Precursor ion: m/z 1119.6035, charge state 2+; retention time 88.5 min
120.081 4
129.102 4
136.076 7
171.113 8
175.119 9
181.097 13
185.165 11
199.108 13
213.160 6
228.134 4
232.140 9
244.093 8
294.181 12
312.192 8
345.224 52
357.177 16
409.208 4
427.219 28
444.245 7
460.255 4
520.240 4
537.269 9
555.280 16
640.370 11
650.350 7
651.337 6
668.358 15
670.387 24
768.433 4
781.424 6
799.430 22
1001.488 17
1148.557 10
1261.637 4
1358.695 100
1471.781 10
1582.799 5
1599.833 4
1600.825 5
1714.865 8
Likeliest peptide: VIPTLDQLPLFSDEPIDLGR [99%]
Error: -0.8 ppm
Explained intensity: 87%
Backbone bonds with an ion: 14 of 19
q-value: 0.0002
Protein match: Tetratricopeptide repeat protein 30 (PTSG_07943, F2UGS4)
Position in protein: 573-592
Neutral mass: 2237.192 Da
Order not shown by the fragments: V1-I2, P3-L5, S12-D13, P15-I16
Peak assignments: immonium F (120.081), internal-LG (171.113), y1 (175.119), internal-PT-18 (181.097), a2 (185.165), internal-PT (199.108), b2 (213.160), y2 (232.140), internal-DQ (244.093), internal-IPT-18 (294.181), internal-IPT (312.192), y3 (345.224), internal-LDQ (357.177), internal-PTLD (427.219), y4 (460.255), internal-PTLDQ (555.280), internal-PTLDQL (668.358), y6 (670.387), y7-18 (781.424), y7 (799.430), y9 (1001.488), y10 (1148.557), y11 (1261.637), y12 (1358.695), y13 (1471.781), y14-17 (1582.799), y14 (1599.833), y14 13C (1600.825), y15 (1714.865)

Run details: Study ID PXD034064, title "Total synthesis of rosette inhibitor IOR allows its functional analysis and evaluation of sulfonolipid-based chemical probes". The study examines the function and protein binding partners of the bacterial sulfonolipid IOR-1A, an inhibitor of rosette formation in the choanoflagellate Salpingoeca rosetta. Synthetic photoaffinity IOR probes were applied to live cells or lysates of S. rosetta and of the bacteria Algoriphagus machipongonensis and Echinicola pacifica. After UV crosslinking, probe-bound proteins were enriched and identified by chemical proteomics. The peptides come from proteins digested with trypsin.